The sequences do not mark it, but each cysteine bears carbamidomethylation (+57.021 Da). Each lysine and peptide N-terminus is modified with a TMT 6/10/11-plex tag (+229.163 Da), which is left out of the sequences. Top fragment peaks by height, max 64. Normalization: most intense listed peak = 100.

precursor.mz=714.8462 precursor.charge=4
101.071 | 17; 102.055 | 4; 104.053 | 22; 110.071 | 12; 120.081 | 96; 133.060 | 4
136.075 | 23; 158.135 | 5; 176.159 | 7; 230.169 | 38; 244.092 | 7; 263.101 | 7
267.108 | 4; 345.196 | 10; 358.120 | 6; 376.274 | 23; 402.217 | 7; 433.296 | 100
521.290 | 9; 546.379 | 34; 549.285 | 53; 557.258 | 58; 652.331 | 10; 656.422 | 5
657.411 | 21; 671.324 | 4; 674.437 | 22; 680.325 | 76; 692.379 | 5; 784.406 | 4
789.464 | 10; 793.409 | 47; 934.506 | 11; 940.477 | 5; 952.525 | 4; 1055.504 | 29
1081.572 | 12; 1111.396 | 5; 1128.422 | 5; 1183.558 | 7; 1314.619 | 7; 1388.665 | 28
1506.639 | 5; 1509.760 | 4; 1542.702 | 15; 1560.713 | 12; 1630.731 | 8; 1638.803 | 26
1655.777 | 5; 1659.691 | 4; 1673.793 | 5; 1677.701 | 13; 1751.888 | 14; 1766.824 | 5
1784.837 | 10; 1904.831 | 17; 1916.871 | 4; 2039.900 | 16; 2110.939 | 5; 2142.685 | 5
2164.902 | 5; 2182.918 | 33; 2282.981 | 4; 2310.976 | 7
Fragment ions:
  376.274 y1
  433.296 y2
  546.379 y3
  674.437 y4
  789.464 y5
  952.525 y6
  1560.713 y12
  1673.793 y13
  1916.871 y15
  345.196 b1
  402.217 b2
  549.285 b3
  680.325 b4
  793.409 b5
  940.477 b6
  1055.504 b7
  1183.558 b8
  1506.639 b11
  1677.701 b13
  1904.831 b15
  2182.918 b17
  2310.976 b18
  656.422 y4-18
  657.411 y4-17
  1542.702 y12-18
  1655.777 y13-18
  1784.837 y14-17
  1659.691 b13-18
  2164.902 b17-18
  521.290 a3
  652.331 a4
  2282.981 a18
  244.092 int. DQ
  263.101 int. FD
  101.071 Imm-Q
  104.053 Imm-M
  120.081 Imm-F
  136.075 Imm-Y
  230.169 cleaved tag
Suggested sequence: DGFMLFDQIGDGNINYDQIGK, carrying a calcium ion in place of two protons (+37.947 Da) at an undetermined site [highly likely, 90%]
From protein: EF-hand domain-containing protein (NEMVEDRAFT_v1g160634, A7RMQ2) | Species: Nematostella vectensis

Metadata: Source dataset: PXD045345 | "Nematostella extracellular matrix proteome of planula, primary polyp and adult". Biological source: Nematostella vectensis. Sample details: material: decellularized mesoglea (extracellular matrix). The digest was prepared with trypsin. The data come from Q Exactive.